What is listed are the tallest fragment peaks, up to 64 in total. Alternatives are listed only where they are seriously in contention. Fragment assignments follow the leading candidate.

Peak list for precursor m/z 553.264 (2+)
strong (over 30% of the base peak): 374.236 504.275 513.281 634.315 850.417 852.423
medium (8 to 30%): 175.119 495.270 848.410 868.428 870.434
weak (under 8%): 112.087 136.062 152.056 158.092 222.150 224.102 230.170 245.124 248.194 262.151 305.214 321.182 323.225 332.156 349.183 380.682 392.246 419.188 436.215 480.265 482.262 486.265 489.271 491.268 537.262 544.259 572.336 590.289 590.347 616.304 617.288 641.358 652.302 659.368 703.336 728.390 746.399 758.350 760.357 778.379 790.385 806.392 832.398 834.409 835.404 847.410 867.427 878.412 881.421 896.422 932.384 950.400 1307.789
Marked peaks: [(175.119, "y1"), (262.151, "y2"), (349.183, "y3"), (436.215, "y4"), (537.262, "y5"), (634.315, "y6"), (158.092, "y1-NH3"), (245.124, "y2-NH3"), (332.156, "y3-NH3"), (419.188, "y4-NH3"), (616.304, "y6-H2O"), (617.288, "y6-NH3"), (572.336, "b3-H3PO4"), (652.302, "b3-H2O"), (659.368, "b4-H3PO4"), (746.399, "b5-H3PO4"), (504.275, "precursor-H3PO4(2+)"), (544.259, "precursor-H2O(2+)"), (112.087, "immonium R-NH3"), (305.214, "tag ion")]
Potential peptides: {"(tmtpro)-S(ph)PTSSSR": "99%"}
Molecular formula: C35[13C]7H74N11[15N]2O19P
Explained intensity: 34%
Cleavages seen: 6 of 6

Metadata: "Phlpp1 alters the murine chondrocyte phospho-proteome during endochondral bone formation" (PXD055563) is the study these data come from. Species of origin: Mus musculus. Conditions of this sample: material: chondrocytes; extract: phosphopeptide enriched (Fe-NTA); fraction: 07. enzyme=trypsin. Mass spectrometer used: Orbitrap Fusion Lumos.